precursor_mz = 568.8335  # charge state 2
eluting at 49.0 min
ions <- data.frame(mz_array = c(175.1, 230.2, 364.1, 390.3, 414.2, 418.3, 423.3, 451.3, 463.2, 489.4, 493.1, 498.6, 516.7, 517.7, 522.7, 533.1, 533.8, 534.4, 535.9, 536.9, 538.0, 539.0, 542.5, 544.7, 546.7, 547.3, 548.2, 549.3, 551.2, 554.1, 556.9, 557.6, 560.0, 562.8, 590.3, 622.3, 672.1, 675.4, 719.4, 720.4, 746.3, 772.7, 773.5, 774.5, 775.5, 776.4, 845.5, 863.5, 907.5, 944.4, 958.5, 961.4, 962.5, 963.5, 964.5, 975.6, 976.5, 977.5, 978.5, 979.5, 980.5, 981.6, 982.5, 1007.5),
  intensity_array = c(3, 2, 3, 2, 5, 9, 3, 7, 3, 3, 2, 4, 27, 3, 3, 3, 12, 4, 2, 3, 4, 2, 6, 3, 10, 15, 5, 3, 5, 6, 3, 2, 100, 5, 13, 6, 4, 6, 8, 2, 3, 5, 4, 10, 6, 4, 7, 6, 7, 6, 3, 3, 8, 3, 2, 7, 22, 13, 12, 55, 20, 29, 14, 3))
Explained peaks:
y1	175.1
y5	590.3
y6	719.4
b1	418.3
b2	547.3
b3	675.4
b5	863.5
b6	962.5
b5-H2O	845.5
b6-H2O	944.4
a1	390.3
prec-H2O^2	560.0
b2 13C	548.2
y6 13C	720.4
b6 13C	963.5
Peptide matches: {"[TMTpro]-LEQTSVR": "99%"}
Mods: a TMTpro tag on the N-terminus; Formula: C42[13C]7H86N12[15N]2O16; Calculated mass: 1135.6522 Da; Error: +0.2 ppm; Bond coverage: 5 of 6; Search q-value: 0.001; Protein: Protein CASC3 (CASC3, O15234); Residues: 354-360; Measured neutral mass: 1135.652 Da; Stretches of unproven order: T4-S5

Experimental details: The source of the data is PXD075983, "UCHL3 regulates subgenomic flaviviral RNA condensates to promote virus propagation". Species: Homo sapiens. Recorded for this sample: strain: HEK293; material: streptavidin pulldown of cell lysate; extract: biotinylated proteins (BASU proximity labelling, streptavidin enrichment); mixed conditions: ZIKV sfRNA-BoxB or control RNA motif, Zika virus or mock infection. Proteins were digested with trypsin. Acquisition details: instrument Q Exactive HF, fragmentation CID. Low-resolution MS/MS; allow 0.5 m/z on fragment masses.